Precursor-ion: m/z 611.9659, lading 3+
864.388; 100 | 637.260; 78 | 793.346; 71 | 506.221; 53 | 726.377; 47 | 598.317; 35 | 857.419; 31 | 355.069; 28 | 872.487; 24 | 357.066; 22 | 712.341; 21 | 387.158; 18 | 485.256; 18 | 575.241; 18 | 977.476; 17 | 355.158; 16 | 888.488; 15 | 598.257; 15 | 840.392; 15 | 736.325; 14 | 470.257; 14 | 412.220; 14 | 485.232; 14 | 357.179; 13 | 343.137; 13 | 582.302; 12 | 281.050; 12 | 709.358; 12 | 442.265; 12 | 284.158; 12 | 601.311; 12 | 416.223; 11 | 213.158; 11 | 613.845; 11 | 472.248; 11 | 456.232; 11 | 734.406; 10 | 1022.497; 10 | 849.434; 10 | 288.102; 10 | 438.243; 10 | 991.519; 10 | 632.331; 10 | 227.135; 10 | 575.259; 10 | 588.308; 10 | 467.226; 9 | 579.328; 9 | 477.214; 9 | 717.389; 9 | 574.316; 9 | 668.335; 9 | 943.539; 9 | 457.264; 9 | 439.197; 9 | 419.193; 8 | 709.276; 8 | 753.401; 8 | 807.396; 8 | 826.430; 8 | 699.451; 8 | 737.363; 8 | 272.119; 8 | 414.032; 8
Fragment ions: 419.19 [y3+ +EDR] | 506.22 [y4+ +S] | 637.26 [y5+ +M] | 736.33 [y6+ +V] | 793.35 [y7+ +G] | 864.39 [y8+ +A] | 977.48 [y9+ +I] | 357.18 [b3+ +LEN] | 470.26 [b4+ +I] | 598.32 [b5+ +Q] | 726.38 [b6+ +Q] | 857.42 [b7+ +M] | 709.36 [b6-NH3+] | 840.39 [b7-NH3+] | 442.27 [a4+] | 485.23 [int(ENIQ)]
Match: LENIQQMIAGVMSEDR - confident, 99%
Modifications: none | Molecular formula: C75H128N22O27S2 | Calculated mass: 1832.8761 Da | Precursor error: -0.1 ppm | Share of listed intensity explained: 48% | Cleavages seen: 11 of 15 | Observed mass: 1832.876 Da | Order not shown by the fragments: L1-N3, E14-R16

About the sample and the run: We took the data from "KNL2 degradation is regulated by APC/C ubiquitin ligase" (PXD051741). The sample material stems from Arabidopsis thaliana. Experimental condition: extract: IgG bead affinity purification, in-gel tryptic digest. Digest: trypsin. Spectra were acquired on maXis.